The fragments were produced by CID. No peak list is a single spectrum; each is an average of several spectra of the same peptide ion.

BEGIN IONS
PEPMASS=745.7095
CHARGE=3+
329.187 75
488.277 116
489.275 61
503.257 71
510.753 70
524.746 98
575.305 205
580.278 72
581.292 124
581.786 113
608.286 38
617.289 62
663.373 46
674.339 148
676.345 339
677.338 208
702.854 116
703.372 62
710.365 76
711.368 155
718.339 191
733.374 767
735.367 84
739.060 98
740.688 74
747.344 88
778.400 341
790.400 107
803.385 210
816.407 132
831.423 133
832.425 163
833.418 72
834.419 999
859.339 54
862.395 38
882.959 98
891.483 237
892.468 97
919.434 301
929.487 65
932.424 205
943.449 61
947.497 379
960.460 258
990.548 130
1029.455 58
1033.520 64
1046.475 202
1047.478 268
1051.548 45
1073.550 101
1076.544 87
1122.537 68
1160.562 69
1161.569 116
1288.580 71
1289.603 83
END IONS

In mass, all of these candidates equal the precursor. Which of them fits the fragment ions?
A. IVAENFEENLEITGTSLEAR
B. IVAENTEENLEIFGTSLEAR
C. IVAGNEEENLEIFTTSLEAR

Chosen: A (IVAENFEENLEITGTSLEAR). b and y ions matched: 12 for A, 5 for B and 3 for C.

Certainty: confident, 99%
Annotation:
834.419: y8
733.374: y7
947.497: y9
676.345: y6
803.385: b7
677.338: y6 13C
932.424: b8
575.305: y5
1046.475: b9
674.339: b6
816.407: y8-H2O
488.277: y4
1076.544: y10
1289.603: b11 13C
1288.580: b11
929.487: y9-H2O
489.275: y4 13C
1029.455: b9-NH3